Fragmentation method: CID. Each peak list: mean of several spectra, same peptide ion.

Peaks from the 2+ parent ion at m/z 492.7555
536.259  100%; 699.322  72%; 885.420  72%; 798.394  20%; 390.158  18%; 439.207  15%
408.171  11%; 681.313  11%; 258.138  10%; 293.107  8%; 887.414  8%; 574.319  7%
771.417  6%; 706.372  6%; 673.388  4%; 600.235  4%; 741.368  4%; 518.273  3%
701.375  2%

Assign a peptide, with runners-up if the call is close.
1. VSVYPYEK | 0.99

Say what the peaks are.
y2-H2O+ = 258.138 | int. YE = 293.107 | int. PYE = 390.158 | y3+ = 439.207 | y4+ = 536.259 | y5-H2O+ = 681.313 | y5+ = 699.322 | y6+ = 798.394 | y7+ = 885.420

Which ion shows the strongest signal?
m/z 536.259 corresponds to y4+, i.e. the last 4 residues (PYEK), charge 1+.

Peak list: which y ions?
y3, y4, y5, y6 and y7.

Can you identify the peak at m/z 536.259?
The ion observed at m/z 536.259 is y4+. It represents the last 4 residues (PYEK), charge 1+.